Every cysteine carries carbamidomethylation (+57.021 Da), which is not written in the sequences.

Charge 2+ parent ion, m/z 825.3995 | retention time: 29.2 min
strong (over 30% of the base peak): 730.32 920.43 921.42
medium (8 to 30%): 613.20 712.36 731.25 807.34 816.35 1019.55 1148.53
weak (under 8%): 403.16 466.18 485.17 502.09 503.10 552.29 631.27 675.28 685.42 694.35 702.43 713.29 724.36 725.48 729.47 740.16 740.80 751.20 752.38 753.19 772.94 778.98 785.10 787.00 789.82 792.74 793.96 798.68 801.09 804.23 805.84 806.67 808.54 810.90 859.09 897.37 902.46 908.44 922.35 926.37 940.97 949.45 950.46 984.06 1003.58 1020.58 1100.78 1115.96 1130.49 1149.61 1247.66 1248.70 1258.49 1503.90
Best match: GTDEVEVPVN[+0.9840]GEYIK
Estimated confidence: high
Also possible: none close
PTMs: deamidation on N10
Calculated monoisotopic mass: 1648.7832 Da
Intensity explained: 76%
Bonds covered: 6 of 14
Observed mass: 1648.784 Da
Residues whose order the peaks leave open: G1-E4, P8-V9, N10-G11, E12-K15
What each peak is: {"b4": 403.16, "b5": 502.09, "b5 iso1": 503.10, "y4": 552.29, "b6-18": 613.20, "b6": 631.27, "a7": 702.43, "b7-18": 712.36, "b7-18 iso1": 713.29, "y6": 724.36, "y6 iso1": 725.48, "b7": 730.32, "b7 iso1": 731.25, "p-18^2": 816.35, "y8-18": 902.46, "b9-18": 908.44, "y8": 920.43, "y8 iso1": 921.42, "b9": 926.37, "y9": 1019.55, "y9 iso1": 1020.58, "y10-18": 1130.49, "y10": 1148.53, "y10 iso1": 1149.61, "y11": 1247.66, "y11 iso1": 1248.70}

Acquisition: Species of origin: Eubacterium limosum. Recorded for this sample: strain: ATCC 8486; genome: CP019962.1; material: cells; treatment: gamma-butyrobetaine as growth substrate; dose: 50 mM; medium: defined anaerobic low salt medium. The proteins underwent trypsin digestion. The instrument used was Orbitrap Fusion. Fragment m/z values are accurate only to about 0.5.